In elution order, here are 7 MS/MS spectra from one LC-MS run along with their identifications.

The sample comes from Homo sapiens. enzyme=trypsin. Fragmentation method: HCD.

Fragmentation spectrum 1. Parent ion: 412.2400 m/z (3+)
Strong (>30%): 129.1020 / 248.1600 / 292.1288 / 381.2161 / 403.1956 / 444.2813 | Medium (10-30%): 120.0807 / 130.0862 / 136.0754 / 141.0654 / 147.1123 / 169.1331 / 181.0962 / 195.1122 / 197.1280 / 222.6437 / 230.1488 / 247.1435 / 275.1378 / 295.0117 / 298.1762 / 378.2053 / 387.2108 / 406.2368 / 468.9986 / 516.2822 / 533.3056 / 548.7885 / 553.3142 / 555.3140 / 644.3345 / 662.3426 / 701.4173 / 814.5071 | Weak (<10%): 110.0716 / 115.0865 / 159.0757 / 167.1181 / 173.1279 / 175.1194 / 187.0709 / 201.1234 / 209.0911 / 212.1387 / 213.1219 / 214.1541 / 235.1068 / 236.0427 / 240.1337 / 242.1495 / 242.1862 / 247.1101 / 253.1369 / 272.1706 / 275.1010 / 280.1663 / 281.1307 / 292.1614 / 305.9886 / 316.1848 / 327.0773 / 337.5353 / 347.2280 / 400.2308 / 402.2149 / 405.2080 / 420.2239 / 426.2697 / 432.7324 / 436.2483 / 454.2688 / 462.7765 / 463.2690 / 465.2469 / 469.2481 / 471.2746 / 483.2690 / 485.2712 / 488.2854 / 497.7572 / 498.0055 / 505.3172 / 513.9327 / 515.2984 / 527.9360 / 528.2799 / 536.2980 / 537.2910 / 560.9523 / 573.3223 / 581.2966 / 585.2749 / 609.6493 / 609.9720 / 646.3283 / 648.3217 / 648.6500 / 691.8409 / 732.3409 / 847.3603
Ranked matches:
1) KYQIKEPVTK isolated at M+1 | 90%
Backbone bonds with an ion: 9 of 9
From protein: Melanoma-associated antigen 8 (MAGEA8, P43361)
Organism: Homo sapiens
Order not shown by the fragments: none
What each peak is: 129.1020 -> y1-18; 130.0862 -> y1-17; 136.0754 -> Y immonium; 147.1123 -> y1; 169.1331 -> int(PV-28); 173.1279 -> int(VT-28); 197.1280 -> int(PV); 201.1234 -> int(VT); 214.1541 -> int(QI-28); 222.6437 -> y4^2+; 230.1488 -> y2-18; 242.1495 -> int(QI); 242.1862 -> int(IK); 248.1600 -> y2; 272.1706 -> y7^3+; 275.1378 -> b2-17; 280.1663 -> int(PVT-18); 292.1288 -> int(YQ); 292.1614 -> b2; 298.1762 -> int(PVT); 347.2280 -> y3; 387.2108 -> b6-17^2+; 402.2149 -> b3-18; 403.1956 -> b3-17; 406.2368 -> prec-17^3+; 420.2239 -> b3; 426.2697 -> y4-18; 444.2813 -> y4; 462.7765 -> y8-18^2+; 463.2690 -> y8-17^2+; 485.2712 -> b8-17^2+; 515.2984 -> b4-18; 516.2822 -> b4-17; 533.3056 -> b4; 553.3142 -> y9^2+; 555.3140 -> y5-18; 573.3223 -> y5; 701.4173 -> y6; 814.5071 -> y7

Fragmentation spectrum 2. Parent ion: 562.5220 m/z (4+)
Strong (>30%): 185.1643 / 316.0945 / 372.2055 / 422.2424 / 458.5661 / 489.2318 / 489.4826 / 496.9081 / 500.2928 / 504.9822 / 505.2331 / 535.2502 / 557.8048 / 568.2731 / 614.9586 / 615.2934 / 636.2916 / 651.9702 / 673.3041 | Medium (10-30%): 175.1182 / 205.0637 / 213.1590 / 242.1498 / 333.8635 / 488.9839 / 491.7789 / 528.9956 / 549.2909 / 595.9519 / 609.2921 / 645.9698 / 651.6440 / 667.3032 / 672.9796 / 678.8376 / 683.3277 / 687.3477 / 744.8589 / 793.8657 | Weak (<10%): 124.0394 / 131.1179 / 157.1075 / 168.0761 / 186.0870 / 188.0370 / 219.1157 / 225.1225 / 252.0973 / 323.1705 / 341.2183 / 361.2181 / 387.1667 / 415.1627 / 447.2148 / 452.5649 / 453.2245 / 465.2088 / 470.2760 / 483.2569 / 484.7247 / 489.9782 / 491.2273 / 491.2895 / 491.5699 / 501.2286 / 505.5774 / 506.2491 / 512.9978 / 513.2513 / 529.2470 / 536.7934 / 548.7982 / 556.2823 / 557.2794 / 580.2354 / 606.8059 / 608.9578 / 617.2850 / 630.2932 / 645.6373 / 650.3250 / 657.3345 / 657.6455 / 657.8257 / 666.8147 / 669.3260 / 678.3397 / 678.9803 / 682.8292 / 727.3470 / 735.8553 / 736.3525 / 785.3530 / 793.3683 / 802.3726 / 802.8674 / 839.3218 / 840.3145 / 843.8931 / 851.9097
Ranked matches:
1) VLQGM(+15.99)VDDGSDDRPAGTRSVR | 99%
Backbone bonds with an ion: 12 of 20
From protein: PDZ and LIM domain protein 3 (PDLIM3, Q53GG5)
Organism: Homo sapiens
Order not shown by the fragments: V1-L2, G9-D11, P14-R18, S19-V20
What each peak is: 157.1075 -> y1-18; 175.1182 -> y1; 185.1643 -> a2; 186.0870 -> int(QG); 205.0637 -> int(GM(+15.99)); 213.1590 -> b2; 242.1498 -> int(LQ); 333.8635 -> y9^3+; 341.2183 -> b3; 361.2181 -> y3; 372.2055 -> y10^3+; 422.2424 -> y8^2+; 458.5661 -> y13^3+; 491.2895 -> y9-18^2+; 491.7789 -> y9-17^2+; 496.9081 -> y14^3+; 500.2928 -> y9^2+; 535.2502 -> y15^3+; 548.7982 -> y10-18^2+; 549.2909 -> y10-17^2+; 557.8048 -> y10^2+; 568.2731 -> y16^3+; 606.8059 -> y11-17^2+; 617.2850 -> y17^3+; 636.2916 -> y18^3+; 650.3250 -> y12-17^2+; 678.3397 -> y13-18^2+; 678.8376 -> y13-17^2+; 678.9803 -> y19^3+; 687.3477 -> y13^2+; 735.8553 -> y14-18^2+; 736.3525 -> y14-17^2+; 744.8589 -> y14^2+; 793.3683 -> y15-18^2+; 793.8657 -> y15-17^2+; 802.3726 -> y15^2+; 802.8674 -> y15^2+ isotope; 851.9097 -> y16^2+

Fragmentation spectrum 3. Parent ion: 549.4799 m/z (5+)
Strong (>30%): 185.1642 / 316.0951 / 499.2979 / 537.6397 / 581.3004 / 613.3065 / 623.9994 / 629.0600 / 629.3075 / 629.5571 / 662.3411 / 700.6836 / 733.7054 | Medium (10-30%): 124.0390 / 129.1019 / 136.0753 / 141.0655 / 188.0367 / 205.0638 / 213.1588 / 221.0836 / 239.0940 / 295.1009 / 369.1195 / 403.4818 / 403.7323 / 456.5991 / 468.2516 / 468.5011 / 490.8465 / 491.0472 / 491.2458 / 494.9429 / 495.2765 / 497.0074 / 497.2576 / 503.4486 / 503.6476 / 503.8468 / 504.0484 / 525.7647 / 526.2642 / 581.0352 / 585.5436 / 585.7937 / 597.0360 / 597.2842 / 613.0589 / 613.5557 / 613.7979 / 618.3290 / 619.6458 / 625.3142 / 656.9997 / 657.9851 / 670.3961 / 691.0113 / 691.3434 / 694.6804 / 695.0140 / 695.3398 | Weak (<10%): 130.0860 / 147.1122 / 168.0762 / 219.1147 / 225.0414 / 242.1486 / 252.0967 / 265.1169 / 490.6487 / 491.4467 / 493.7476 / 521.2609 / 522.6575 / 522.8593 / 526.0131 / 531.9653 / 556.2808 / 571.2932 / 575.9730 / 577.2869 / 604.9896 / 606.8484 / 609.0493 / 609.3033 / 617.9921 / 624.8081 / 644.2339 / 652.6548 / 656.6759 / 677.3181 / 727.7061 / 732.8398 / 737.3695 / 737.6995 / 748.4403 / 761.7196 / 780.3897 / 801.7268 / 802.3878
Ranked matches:
1) VLQGM(+15.99)VDDGSDDRPAGTRSVRAPVTK | 90%
Backbone bonds with an ion: 11 of 25
From protein: PDZ and LIM domain protein 3 (PDLIM3, Q53GG5)
Organism: Homo sapiens
Order not shown by the fragments: V1-L2, G4-M5, S10-D11, P14-T25
What each peak is: 129.1019 -> y1-18; 130.0860 -> y1-17; 147.1122 -> y1; 185.1642 -> a2; 213.1588 -> b2; 499.2979 -> y14^3+; 537.6397 -> y15^3+; 604.9896 -> y17^3+; 623.9994 -> y18^3+; 662.3411 -> y19^3+; 670.3961 -> y13^2+; 700.6836 -> y20^3+; 733.7054 -> y21^3+; 748.4403 -> y14^2+; 801.7268 -> y23^3+

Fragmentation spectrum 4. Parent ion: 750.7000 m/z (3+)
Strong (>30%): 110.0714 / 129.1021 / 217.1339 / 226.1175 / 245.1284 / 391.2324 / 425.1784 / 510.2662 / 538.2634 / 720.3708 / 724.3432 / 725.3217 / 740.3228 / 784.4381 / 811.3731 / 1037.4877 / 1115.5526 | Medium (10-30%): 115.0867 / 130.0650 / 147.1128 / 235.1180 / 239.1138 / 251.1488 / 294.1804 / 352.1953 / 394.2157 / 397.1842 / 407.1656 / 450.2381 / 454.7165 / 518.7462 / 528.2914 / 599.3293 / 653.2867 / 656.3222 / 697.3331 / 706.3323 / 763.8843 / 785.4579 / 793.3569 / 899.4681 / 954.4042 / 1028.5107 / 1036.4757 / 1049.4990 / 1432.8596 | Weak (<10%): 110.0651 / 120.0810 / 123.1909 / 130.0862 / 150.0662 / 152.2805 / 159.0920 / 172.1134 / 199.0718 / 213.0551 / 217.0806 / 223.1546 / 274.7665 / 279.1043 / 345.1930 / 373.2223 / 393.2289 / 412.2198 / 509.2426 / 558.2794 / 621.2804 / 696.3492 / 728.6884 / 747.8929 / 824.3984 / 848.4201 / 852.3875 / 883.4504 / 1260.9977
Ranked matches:
1) GETHLWSPQVSEDGKAHPFK | 99%
Backbone bonds with an ion: 15 of 19
From protein: PDZ and LIM domain protein 3 (PDLIM3, Q53GG5)
Organism: Homo sapiens
Order not shown by the fragments: G1-H4, G14-K15
What each peak is: 110.0714 -> H immonium; 120.0810 -> F immonium; 129.1021 -> y1-18; 130.0862 -> y1-17; 147.1128 -> y1; 159.0920 -> W immonium; 199.0718 -> int(SE-18); 217.0806 -> int(SE); 217.1339 -> int(PF-28); 223.1546 -> int(HL-28); 226.1175 -> int(PQ); 235.1180 -> int(HP); 239.1138 -> int(TH); 245.1284 -> int(PF); 251.1488 -> int(HL); 294.1804 -> y2; 352.1953 -> int(THL); 373.2223 -> y3-18; 391.2324 -> y3; 397.1842 -> b7-18^2+; 407.1656 -> b4-18; 412.2198 -> int(SPQV); 425.1784 -> b4; 450.2381 -> y8^2+; 454.7165 -> b8^2+; 510.2662 -> a5; 518.7462 -> b9^2+; 528.2914 -> y4; 538.2634 -> b5; 558.2794 -> y10^2+; 599.3293 -> y5; 696.3492 -> a6; 706.3323 -> b6-18; 720.3708 -> y13^2+; 724.3432 -> b6; 725.3217 -> b13-17^2+; 763.8843 -> y14^2+; 784.4381 -> y7; 793.3569 -> b7-18; 811.3731 -> b7; 848.4201 -> y15-17^2+; 899.4681 -> y8; 1028.5107 -> y9; 1036.4757 -> b9; 1115.5526 -> y10

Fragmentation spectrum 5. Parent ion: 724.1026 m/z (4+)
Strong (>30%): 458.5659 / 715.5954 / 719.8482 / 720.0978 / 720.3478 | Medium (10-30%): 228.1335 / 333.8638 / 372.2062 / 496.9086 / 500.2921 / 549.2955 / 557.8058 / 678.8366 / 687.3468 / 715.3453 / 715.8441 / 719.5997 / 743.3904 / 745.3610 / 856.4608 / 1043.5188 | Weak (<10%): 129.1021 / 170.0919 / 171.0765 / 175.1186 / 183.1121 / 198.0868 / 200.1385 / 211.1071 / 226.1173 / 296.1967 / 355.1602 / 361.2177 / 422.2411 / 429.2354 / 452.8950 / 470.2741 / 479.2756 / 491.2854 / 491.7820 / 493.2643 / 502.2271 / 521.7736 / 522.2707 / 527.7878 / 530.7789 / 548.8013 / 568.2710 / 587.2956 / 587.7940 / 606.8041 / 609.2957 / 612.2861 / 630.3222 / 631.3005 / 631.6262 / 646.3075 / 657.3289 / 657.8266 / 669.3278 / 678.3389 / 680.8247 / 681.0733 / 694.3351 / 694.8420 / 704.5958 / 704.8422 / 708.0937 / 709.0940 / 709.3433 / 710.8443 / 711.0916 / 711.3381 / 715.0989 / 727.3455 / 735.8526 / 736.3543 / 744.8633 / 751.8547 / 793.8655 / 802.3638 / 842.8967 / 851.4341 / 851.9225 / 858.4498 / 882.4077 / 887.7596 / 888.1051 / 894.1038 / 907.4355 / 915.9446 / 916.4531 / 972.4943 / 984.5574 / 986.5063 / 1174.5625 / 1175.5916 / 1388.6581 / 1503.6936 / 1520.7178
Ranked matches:
1) QSGSFRVLQGMVDDGSDDRPAGTRSVR | 90%
Backbone bonds with an ion: 11 of 26
From protein: PDZ and LIM domain protein 3 (PDLIM3, Q53GG5)
Organism: Homo sapiens
Order not shown by the fragments: Q1-V7, L8-G10, G15-D17, P20-R24, S25-V26
What each peak is: 175.1186 -> y1; 198.0868 -> b2-18; 226.1173 -> int(PAG); 333.8638 -> y9^3+; 361.2177 -> y3; 372.2062 -> y10^3+; 422.2411 -> y8^2+; 429.2354 -> b8-18^2+; 458.5659 -> y13^3+; 491.2854 -> y9-18^2+; 491.7820 -> y9-17^2+; 493.2643 -> b9-18^2+; 496.9086 -> y14^3+; 500.2921 -> y9^2+; 521.7736 -> b10-18^2+; 522.2707 -> b10-17^2+; 530.7789 -> b10^2+; 548.8013 -> y10-18^2+; 549.2955 -> y10-17^2+; 557.8058 -> y10^2+; 568.2710 -> y16^3+; 587.2956 -> b11-18^2+; 587.7940 -> b11-18^2+ isotope; 606.8041 -> y11-17^2+; 678.3389 -> y13-18^2+; 678.8366 -> y13-17^2+; 687.3468 -> y13^2+; 694.3351 -> b13-18^2+; 694.8420 -> b13-18^2+ isotope; 711.3381 -> y20^3+; 719.5997 -> prec-18^4+; 719.8482 -> prec-17^4+; 720.0978 -> prec-17^4+ isotope; 720.3478 -> prec-17^4+ 2nd isotope; 735.8526 -> y14-18^2+; 744.8633 -> y14^2+; 745.3610 -> b7-17; 751.8547 -> b14-18^2+; 793.8655 -> y15-17^2+; 802.3638 -> y15^2+; 842.8967 -> y16-18^2+; 858.4498 -> b8-17; 986.5063 -> b9-17; 1043.5188 -> b10-17; 1174.5625 -> b11-17; 1388.6581 -> b13-17; 1503.6936 -> b14-17; 1520.7178 -> b14

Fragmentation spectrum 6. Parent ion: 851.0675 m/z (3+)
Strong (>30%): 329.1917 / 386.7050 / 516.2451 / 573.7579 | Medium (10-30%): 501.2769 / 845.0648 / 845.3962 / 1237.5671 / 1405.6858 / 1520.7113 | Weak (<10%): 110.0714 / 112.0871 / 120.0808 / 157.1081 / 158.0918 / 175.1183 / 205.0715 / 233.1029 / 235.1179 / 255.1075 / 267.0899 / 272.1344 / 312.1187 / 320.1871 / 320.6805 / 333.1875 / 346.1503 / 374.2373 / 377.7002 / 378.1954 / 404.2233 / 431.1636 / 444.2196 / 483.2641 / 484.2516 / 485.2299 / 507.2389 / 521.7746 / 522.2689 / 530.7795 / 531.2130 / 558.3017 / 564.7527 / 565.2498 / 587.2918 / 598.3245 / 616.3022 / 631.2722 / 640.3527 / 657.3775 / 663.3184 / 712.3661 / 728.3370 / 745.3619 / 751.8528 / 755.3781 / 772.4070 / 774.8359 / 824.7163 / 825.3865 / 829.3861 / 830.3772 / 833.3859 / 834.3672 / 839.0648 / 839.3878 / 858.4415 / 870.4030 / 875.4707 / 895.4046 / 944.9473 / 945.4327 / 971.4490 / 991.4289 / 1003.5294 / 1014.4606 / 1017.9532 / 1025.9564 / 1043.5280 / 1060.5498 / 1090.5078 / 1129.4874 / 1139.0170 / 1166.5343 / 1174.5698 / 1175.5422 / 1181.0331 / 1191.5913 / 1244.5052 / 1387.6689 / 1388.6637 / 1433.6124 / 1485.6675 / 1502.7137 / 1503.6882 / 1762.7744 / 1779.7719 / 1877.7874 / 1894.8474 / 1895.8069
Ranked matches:
1) QSGSFRVLQGMVDDGSDDRPAGTR | 99%
Backbone bonds with an ion: 16 of 23
From protein: PDZ and LIM domain protein 3 (PDLIM3, Q53GG5)
Organism: Homo sapiens
Order not shown by the fragments: Q1-R6, G15-S16, G22-T23
What each peak is: 112.0871 -> R-17 immonium; 120.0808 -> F immonium; 157.1081 -> y1-18; 158.0918 -> y1-17; 175.1183 -> y1; 255.1075 -> b3-18; 272.1344 -> int(DR); 320.1871 -> y6-18^2+; 320.6805 -> y6-17^2+; 329.1917 -> y6^2+; 333.1875 -> y3; 377.7002 -> y7-18^2+; 378.1954 -> y7-17^2+; 386.7050 -> y7^2+; 404.2233 -> y4; 444.2196 -> y8^2+; 483.2641 -> y5-18; 484.2516 -> y5-17; 501.2769 -> y5; 507.2389 -> y10-18^2+; 516.2451 -> y10^2+; 521.7746 -> b10-18^2+; 522.2689 -> b10-17^2+; 530.7795 -> b10^2+; 564.7527 -> y11-18^2+; 565.2498 -> y11-17^2+; 573.7579 -> y11^2+; 587.2918 -> b11-18^2+; 631.2722 -> y12^2+; 640.3527 -> y6-17; 657.3775 -> y6; 663.3184 -> b6; 745.3619 -> b7-17; 751.8528 -> b14-18^2+; 755.3781 -> y7-17; 772.4070 -> y7; 774.8359 -> y15^2+; 845.0648 -> prec-18^3+; 845.3962 -> prec-17^3+; 858.4415 -> b8-17; 870.4030 -> y8-17; 875.4707 -> b8; 895.4046 -> y17^2+; 944.9473 -> y18^2+; 1003.5294 -> b9; 1014.4606 -> y10-17; 1025.9564 -> b19^2+; 1043.5280 -> b10-17; 1060.5498 -> b10; 1129.4874 -> y11-17; 1174.5698 -> b11-17; 1191.5913 -> b11; 1244.5052 -> y12-17; 1387.6689 -> b13-18; 1388.6637 -> b13-17; 1405.6858 -> b13; 1502.7137 -> b14-18; 1503.6882 -> b14-17; 1520.7113 -> b14; 1762.7744 -> b17-17; 1877.7874 -> b18-17

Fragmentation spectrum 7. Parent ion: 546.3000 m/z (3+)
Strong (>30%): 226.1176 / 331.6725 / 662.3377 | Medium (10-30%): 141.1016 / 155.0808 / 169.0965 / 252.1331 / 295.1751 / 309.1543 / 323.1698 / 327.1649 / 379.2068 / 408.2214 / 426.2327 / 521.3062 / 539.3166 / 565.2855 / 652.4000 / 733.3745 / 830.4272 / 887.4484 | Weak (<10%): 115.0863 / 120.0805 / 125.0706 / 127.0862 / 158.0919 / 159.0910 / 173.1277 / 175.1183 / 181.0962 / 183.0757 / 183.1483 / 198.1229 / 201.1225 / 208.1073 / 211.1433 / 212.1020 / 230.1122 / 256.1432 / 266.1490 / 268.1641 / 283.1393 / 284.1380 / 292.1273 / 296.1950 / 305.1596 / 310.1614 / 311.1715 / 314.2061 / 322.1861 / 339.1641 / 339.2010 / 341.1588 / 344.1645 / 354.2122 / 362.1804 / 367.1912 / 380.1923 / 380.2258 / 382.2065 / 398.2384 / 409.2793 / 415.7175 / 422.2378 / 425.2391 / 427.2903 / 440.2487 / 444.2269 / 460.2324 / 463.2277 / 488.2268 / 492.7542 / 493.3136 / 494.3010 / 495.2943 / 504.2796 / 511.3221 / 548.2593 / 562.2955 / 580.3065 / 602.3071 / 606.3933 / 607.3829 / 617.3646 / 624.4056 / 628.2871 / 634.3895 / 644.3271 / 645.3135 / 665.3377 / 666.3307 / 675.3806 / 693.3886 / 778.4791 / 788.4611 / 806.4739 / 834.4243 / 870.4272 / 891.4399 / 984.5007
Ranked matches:
1) PQTVILPGPAPWGFR isolated at M+1 | 90%
Backbone bonds with an ion: 13 of 14
From protein: PDZ and LIM domain protein 3 (PDLIM3, Q53GG5)
Organism: Homo sapiens
Order not shown by the fragments: P1-Q2
What each peak is: 120.0805 -> F immonium; 127.0862 -> int(PG-28); 141.1016 -> int(PA-28); 155.0808 -> int(PG); 158.0919 -> y1-17; 159.0910 -> W immonium; 169.0965 -> int(PA); 173.1277 -> int(TV-28); 175.1183 -> y1; 183.1483 -> int(LP-28); 198.1229 -> a2; 201.1225 -> int(TV); 208.1073 -> b2-18; 211.1433 -> int(LP); 212.1020 -> int(QT-18); 226.1176 -> b2; 230.1122 -> int(QT); 252.1331 -> int(PGP); 256.1432 -> int(PW-28); 266.1490 -> int(PAP); 268.1641 -> int(LPG); 284.1380 -> int(PW); 296.1950 -> int(TVI-18); 305.1596 -> y2-17; 309.1543 -> b3-18; 314.2061 -> int(TVI); 322.1861 -> y2; 323.1698 -> int(PGPA); 327.1649 -> b3; 331.6725 -> y5^2+; 341.1588 -> int(PWG); 362.1804 -> y3-17; 367.1912 -> y6^2+; 379.2068 -> y3; 398.2384 -> a4; 408.2214 -> b4-18; 415.7175 -> y7^2+; 426.2327 -> b4; 427.2903 -> int(TVIL); 444.2269 -> y8^2+; 488.2268 -> int(PWGF); 492.7542 -> y9^2+; 511.3221 -> a5; 521.3062 -> b5-18; 539.3166 -> b5; 548.2593 -> y4-17; 565.2855 -> y4; 624.4056 -> a6; 634.3895 -> b6-18; 645.3135 -> y5-17; 652.4000 -> b6; 662.3377 -> y5; 733.3745 -> y6; 778.4791 -> a8; 788.4611 -> b8-18; 806.4739 -> b8; 830.4272 -> y7; 870.4272 -> y8-17; 887.4484 -> y8; 984.5007 -> y9